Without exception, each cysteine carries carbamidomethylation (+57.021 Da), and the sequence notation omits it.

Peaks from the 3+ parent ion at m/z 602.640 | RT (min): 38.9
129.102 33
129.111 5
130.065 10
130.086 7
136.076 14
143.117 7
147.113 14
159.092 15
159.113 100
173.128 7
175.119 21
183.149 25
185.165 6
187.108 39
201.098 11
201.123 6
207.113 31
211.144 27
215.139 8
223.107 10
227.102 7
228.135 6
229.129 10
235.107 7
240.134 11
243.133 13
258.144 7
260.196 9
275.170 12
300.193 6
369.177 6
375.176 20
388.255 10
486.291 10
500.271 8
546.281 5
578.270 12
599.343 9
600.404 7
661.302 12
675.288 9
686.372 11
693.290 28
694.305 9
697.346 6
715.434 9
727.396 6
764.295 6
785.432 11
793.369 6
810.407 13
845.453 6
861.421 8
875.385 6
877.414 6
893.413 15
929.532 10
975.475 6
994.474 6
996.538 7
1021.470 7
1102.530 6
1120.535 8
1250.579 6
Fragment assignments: {"y_1 +K": 147.11, "y_3 +GA": 275.17, "y_4 +I": 388.26, "y_6 +VI": 600.40, "y_7 +D": 715.43, "y_9 +DV": 929.53, "y_15^2": 810.41, "b_6": 764.30, "y_1-H2O": 129.10, "y_1-NH3": 130.09, "y_2-NH3": 201.12, "y_3-NH3": 258.14, "W immonium": 159.09}
Rank 1: WMHDHGIDVDVIIGAK
Match confidence: 90%
Lower-ranked matches: none
Modifications: none
Chemical formula: C81H124N22O23S
Cleavages seen: 8 of 15
Species: Pseudoramibacter alactolyticus
Measured neutral mass: 1804.898 Da
Order not shown by the fragments: M2-G6, D8-V9, V11-I12, G14-A15

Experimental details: The study covers Anaerostipes caccae and Pseudoramibacter alactolyticus. Sample conditions: material: cells; time: mid-exponential phase. The proteins had been digested by trypsin. Setup: Q Exactive, HCD.